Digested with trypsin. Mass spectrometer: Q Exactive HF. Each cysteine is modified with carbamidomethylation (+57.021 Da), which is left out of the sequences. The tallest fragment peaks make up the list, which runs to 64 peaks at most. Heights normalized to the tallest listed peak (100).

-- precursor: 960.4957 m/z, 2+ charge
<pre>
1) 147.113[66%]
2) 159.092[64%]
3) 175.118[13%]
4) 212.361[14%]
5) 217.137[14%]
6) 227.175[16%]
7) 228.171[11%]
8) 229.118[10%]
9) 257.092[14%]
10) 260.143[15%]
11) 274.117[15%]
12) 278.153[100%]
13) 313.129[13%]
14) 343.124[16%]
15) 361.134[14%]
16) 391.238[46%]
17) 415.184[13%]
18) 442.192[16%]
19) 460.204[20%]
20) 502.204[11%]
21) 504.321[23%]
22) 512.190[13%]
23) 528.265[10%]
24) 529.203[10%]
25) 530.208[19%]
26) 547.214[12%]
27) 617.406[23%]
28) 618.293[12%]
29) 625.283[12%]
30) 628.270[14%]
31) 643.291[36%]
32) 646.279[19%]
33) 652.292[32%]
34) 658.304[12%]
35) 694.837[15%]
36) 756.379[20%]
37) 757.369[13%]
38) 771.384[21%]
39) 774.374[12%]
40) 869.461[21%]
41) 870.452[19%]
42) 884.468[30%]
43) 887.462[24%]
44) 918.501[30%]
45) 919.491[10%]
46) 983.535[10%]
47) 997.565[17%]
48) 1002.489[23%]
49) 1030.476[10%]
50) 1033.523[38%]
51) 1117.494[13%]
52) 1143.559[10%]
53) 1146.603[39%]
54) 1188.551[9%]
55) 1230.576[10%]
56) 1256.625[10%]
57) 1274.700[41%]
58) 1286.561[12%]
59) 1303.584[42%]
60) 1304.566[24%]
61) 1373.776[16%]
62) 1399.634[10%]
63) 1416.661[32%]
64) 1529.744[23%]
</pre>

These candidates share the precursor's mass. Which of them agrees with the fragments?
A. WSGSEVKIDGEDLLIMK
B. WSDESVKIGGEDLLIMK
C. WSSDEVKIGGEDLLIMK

WSGSEVKIDGEDLLIMK, option A. b and y ion matches: 21 for A, 13 for B and 13 for C.

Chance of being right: 99%
Peak annotations: 278.15 y2 | 147.11 y1 | 159.09 W immonium | 391.24 y3 | 1303.58 b12 | 1274.70 y11 | 1146.60 y10 | 1033.52 y9 | 643.29 b12-H2O++ | 1416.66 b13 | 652.29 b12++ | 918.50 y8 | 887.46 b8 | 1002.49 b9 | 1529.74 b14 | 617.41 y5 | 504.32 y4 | 646.28 b6 | 1373.78 y12 | 227.18 int LL | 274.12 b2 | 260.14 y2-H2O | 361.13 int SGSE | 628.27 b6-H2O | 415.18 int IDGE | 313.13 b3-H2O | 774.37 b7 | 547.21 b5 | 1286.56 b12-NH3 | 228.17 int VK | 1399.63 b13-NH3 | 529.20 b5-H2O | 229.12 int EV | 1188.55 b11